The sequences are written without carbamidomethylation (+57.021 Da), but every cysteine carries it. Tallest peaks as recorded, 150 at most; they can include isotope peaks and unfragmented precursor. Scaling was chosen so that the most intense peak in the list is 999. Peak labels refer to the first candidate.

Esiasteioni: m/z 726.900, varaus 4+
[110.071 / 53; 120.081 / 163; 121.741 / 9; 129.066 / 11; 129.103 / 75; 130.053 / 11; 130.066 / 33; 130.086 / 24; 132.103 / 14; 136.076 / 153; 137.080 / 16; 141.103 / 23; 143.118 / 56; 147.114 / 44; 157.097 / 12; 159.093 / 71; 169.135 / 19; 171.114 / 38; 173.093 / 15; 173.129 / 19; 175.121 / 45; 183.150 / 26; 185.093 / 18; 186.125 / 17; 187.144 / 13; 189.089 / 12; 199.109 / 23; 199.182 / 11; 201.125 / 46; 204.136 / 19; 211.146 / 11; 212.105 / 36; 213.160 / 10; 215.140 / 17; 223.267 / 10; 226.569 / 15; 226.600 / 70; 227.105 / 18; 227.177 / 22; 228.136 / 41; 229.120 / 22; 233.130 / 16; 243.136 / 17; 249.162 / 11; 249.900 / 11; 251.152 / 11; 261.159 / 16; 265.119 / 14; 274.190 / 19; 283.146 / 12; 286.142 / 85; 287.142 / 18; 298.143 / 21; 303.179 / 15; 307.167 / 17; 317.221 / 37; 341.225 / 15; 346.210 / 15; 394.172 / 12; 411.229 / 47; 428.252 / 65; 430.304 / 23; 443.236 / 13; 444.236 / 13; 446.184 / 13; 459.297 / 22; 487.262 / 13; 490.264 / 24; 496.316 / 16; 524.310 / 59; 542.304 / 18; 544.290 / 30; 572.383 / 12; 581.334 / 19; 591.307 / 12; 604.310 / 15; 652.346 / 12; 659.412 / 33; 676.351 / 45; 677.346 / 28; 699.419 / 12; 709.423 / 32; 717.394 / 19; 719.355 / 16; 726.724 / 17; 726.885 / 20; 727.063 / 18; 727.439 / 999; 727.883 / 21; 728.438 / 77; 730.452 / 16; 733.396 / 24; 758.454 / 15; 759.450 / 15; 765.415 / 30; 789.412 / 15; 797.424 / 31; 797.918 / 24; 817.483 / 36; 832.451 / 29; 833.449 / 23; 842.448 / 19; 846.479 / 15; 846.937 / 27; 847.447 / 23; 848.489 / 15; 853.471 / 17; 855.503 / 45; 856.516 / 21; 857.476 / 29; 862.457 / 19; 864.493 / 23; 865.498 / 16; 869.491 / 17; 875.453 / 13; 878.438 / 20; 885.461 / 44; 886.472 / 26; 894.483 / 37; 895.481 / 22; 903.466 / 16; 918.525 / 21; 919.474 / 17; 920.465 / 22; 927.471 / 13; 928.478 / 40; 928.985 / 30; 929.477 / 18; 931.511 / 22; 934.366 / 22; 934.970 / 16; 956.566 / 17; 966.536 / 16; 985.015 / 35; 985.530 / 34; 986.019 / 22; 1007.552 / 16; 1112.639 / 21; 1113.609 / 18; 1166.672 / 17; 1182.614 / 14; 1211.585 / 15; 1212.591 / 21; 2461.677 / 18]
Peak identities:
| m/z | ion |
|---|---|
| 129.103 | y1-18 |
| 130.086 | y1-17 |
| 136.076 | immonium Y |
| 137.080 | immonium Y isotope |
| 147.114 | y1 |
| 159.093 | immonium W |
| 199.109 | a2 |
| 201.125 | y2-17 |
| 227.105 | b2 |
| 346.210 | y3 |
| 459.297 | y4 |
| 490.264 | b9-17(2+) |
| 542.304 | WELI internal |
| 572.383 | y5 |
| 652.346 | b6-18 |
| 659.412 | y6 |
| 730.452 | y7 |
| 765.415 | b7-18 |
| 817.483 | y8 |
| 853.471 | b15-17(2+) |
| 862.457 | y15(2+) |
| 864.493 | b8-18 |
| 865.498 | b8-18 isotope |
| 918.525 | y9 |
| 985.015 | b17-18(2+) |
| 985.530 | b17-17(2+) |
Proposed sequence: EPLKSDLVNGKWELIYTTSASILQAK
Match probability: 90%
Elemental formula: C132H214N32O41; Bond coverage: 10 of 25; Precursor neutral mass: 2903.571 Da; Order not fixed by the main ion series: E1-P2, L3-K11, W12-T17, Q24-A25

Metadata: Sample origin: Arabidopsis thaliana. The sample: strain: Col-0; genotype: wild type; treatment: 15N metabolic labelling. Digestion protease: trypsin. MS2 spectra: HCD, acquired on Orbitrap Exploris 240.